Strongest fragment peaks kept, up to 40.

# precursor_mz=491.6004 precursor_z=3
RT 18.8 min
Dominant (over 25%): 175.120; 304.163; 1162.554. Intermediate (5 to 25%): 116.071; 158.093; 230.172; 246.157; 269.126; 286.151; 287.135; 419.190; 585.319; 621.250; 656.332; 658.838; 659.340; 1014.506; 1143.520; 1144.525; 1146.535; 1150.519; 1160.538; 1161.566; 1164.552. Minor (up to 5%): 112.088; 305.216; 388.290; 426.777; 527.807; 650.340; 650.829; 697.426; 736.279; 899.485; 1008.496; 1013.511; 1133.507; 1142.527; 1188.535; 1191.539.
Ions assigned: 112.088 is Imm-R-NH3 | 158.093 is y1-NH3 | 175.120 is y1 | 286.151 is y2-H2O | 287.135 is y2-NH3 | 304.163 is y2 | 305.216 is tag ion | 419.190 is y3 | 426.777 is b2 2+ | 527.807 is b4 2+ | 585.319 is b5 2+ | 621.250 is y5 | 736.279 is y6
Suggested sequence: [TMTpro]-K[TMTpro]DSDDER
Confidence in the match: very high, 99%
Modified residues: a TMTpro tag on the N-terminus and a TMTpro tag on K1
Elemental formula: C48[13C]14H103N13[15N]4O23
Calculated monoisotopic mass: 1471.7764 Da
Precursor mass error: +2.0 ppm
Explained intensity: 51%
Cleavages seen: 5 of 6
Taxon: Mus musculus
Order taken from the database: S3-D4

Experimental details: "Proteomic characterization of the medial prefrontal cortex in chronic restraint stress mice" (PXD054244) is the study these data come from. The sample analysed here came from Mus musculus. Medial prefrontal cortex lysed in SDS buffer with protease inhibitors, reduced with DTT, alkylated with iodoacetamide, acetone precipitated, digested, TMT labelled; LC-MS/MS on Orbitrap Fusion Lumos. The proteins had been digested by trypsin. The instrument was Orbitrap Fusion Lumos.